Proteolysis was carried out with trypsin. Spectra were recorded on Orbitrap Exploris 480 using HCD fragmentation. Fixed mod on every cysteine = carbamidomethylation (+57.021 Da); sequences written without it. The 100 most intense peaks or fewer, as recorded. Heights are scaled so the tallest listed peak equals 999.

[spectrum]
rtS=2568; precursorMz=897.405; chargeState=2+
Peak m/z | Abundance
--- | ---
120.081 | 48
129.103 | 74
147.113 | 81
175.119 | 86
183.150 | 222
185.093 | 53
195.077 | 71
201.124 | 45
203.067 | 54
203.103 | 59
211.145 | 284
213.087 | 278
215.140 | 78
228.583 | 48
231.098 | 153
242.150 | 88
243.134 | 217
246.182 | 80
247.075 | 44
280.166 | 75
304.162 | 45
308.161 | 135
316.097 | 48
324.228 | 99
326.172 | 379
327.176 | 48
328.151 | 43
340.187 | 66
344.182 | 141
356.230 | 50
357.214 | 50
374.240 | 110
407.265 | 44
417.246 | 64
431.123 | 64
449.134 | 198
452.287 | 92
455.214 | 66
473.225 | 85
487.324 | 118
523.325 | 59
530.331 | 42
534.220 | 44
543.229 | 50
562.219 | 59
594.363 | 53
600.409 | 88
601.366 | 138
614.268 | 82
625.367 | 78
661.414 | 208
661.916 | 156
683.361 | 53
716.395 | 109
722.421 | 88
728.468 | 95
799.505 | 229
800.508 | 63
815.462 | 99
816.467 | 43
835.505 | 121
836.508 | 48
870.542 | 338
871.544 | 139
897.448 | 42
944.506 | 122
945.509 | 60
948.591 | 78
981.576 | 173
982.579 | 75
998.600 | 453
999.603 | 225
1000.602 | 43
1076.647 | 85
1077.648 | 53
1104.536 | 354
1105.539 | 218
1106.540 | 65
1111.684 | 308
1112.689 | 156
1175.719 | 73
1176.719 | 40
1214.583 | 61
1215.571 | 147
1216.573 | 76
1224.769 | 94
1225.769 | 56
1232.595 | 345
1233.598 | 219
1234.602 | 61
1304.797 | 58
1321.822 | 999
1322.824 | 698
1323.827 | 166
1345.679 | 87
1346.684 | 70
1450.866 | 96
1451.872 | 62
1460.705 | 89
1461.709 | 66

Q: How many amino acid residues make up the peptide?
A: Number of residues: 15.

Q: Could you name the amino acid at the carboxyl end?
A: Arginine, symbol R.

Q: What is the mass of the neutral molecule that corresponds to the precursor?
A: The neutral mass is 1792.795 Da, from (m/z − 1.00728) × 2.

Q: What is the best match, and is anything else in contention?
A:
* N(+0.98)SMDIQCEVDALLER (near certain, 98%)

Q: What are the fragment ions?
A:
175.119 y1
203.067 b2
304.162 y2
316.097 b3-H2O
417.246 y3
431.123 b4-H2O
449.134 b4
530.331 y4
534.220 a5
562.219 b5
601.366 y5
716.395 y6
815.462 y7
816.467 y7 isotope
944.506 y8
945.509 y8 isotope
1104.536 y9
1105.539 y9 isotope
1106.540 y9 2nd isotope
1214.583 y10-H2O
1215.571 y10-NH3
1216.573 y10-NH3 isotope
1232.595 y10
1233.598 y10 isotope
1234.602 y10 2nd isotope
1345.679 y11
1346.684 y11 isotope
1460.705 y12
1461.709 y12 isotope

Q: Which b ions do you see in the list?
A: b2, b4 and b5.

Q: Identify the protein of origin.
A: Kinesin-like protein KIF23 (KIF23, Q02241), residues 159 to 173.

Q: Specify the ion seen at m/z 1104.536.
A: m/z 1104.536 is assigned as y9, that is, the last 9 residues (CEVDALLER), charge 1+.